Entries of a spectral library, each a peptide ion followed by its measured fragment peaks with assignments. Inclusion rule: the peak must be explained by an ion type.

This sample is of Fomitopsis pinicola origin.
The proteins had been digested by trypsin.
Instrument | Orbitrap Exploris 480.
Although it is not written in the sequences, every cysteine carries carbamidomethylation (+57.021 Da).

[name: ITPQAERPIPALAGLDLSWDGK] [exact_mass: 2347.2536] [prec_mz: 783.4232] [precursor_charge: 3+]
Mass         rel. int. %  Annotation
129.102      14           y1-H2O
147.113      14           y1
159.092      15           imm W
186.124      13           y2-H2O
187.144      82           a2
204.134      47           y2
215.139      60           b2
282.183      20           int(IPA)
319.161      21           y3
505.240      25           y4
592.269      49           y5
705.360      38           y6
820.380      61           y7
933.468      27           y8
934.479      27           y8 13C
955.018      40           y18++
990.490      89           y9
1010.546     17           y19-NH3++
1059.070     16           y20-NH3++
1061.530     63           y10
1067.575     100          y20++
1174.623     30           y11
1342.690     23           y13
END
Confidence: very high